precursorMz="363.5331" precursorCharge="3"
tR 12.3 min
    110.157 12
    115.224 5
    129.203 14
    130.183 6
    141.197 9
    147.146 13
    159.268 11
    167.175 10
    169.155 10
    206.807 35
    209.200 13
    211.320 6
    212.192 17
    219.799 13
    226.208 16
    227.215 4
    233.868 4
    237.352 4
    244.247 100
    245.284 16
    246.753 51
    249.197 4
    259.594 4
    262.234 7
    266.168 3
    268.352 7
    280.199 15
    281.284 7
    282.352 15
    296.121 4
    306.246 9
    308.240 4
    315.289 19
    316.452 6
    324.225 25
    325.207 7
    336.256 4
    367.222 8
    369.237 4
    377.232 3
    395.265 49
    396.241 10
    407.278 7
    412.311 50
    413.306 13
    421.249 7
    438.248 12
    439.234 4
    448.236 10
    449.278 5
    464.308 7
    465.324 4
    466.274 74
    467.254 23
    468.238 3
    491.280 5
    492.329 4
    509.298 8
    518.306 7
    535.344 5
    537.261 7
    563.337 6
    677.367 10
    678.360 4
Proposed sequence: SVHAAPNPAPK - 60%
Neutral mass: 1087.577 Da
Ion assignments: b5-18 = 448.236 | y7-17 = 677.367

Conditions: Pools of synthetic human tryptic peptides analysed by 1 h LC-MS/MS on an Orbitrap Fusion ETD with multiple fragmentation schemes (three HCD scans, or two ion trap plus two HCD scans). The spectra were recorded with HCD fragmentation. These are synthetic peptides, not a digest.